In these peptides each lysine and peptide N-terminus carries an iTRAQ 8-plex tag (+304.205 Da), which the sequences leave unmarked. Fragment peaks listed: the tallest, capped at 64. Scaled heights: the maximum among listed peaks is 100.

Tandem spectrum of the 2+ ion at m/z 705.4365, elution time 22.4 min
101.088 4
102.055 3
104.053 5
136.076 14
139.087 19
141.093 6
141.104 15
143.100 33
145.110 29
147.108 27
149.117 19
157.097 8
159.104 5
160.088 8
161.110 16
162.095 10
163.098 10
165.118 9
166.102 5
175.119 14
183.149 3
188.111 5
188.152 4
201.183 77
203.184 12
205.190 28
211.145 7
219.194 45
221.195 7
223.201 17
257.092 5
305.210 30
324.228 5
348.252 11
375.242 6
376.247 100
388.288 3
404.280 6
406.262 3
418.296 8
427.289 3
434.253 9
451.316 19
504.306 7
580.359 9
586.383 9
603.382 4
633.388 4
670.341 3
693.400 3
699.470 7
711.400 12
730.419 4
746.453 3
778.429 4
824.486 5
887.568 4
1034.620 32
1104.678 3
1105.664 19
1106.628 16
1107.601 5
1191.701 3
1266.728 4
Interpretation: APLIMKE (prob. 98%)
Modified residues: only the fixed ones | Formula: C50[13C]14H112N14[15N]2O16S | Theoretical neutral mass: 1408.8573 Da | Mass error: +0.8 ppm | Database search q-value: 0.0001 | Protein match: protein deglycase (A0A3Q1EZF6) | Position in protein: 183-189 | Neutral mass: 1408.858 Da
Explained peaks: 102.055 -> imm. E | 104.053 -> imm. M | 305.210 -> cleaved tag | 324.228 -> internal PLI | 348.252 -> a1 | 376.247 -> b1 | 580.359 -> y2 | 586.383 -> b3 | 699.470 -> b4 | 711.400 -> y3 | 824.486 -> y4 | 887.568 -> internal PLIMK | 1034.620 -> y6

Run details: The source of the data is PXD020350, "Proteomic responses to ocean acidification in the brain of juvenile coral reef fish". The sample originates from Acanthochromis polyacanthus. Recorded for this sample: material: whole brain; time: juvenile, 5 weeks old; extract: protein, tryptic peptides, SCX fractionated; mixed channels: control and elevated CO2 (short-term, long-term, inter-generational) for sensitive and tolerant parental phenotypes. The sample was digested using trypsin. The instrument used was Q Exactive HF.